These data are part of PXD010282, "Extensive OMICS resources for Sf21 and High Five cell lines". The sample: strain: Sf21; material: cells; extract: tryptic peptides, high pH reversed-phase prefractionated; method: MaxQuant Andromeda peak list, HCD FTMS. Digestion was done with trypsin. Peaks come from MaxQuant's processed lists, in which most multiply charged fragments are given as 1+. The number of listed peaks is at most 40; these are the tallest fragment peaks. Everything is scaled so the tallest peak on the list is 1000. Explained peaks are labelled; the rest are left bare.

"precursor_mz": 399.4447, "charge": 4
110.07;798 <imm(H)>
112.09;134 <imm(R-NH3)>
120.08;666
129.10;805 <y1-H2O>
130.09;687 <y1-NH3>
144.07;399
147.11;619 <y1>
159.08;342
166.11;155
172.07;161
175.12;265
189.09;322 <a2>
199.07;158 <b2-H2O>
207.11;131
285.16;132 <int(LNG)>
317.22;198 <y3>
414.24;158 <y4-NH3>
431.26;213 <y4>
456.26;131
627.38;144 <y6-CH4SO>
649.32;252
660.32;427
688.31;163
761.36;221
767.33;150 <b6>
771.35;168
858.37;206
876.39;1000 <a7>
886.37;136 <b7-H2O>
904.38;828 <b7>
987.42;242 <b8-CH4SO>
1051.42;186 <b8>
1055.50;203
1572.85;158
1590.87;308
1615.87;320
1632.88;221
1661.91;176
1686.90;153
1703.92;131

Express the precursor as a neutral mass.
With 1.00728 as the proton mass, (m/z − 1.00728) × 4 = 1593.750 Da.

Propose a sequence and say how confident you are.
DTHRPC[+57.0215]HM[+15.9949]LNGLK
Estimated confidence: 0.99

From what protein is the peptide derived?
U5 small nuclear ribonucleoprotein 200 kDa helicase (LOC118278145, A0A9R0E0K4, Spodoptera frugiperda), residues 1988 to 2000.

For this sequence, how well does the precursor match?
That is an error of -0.5 ppm, since the calculated m/z is 399.4449.

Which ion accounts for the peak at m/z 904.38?
The peak at m/z 904.38 comes from b7, that is, the first 7 residues (DTHRPCH), charge 1+.

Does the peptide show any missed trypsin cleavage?
No.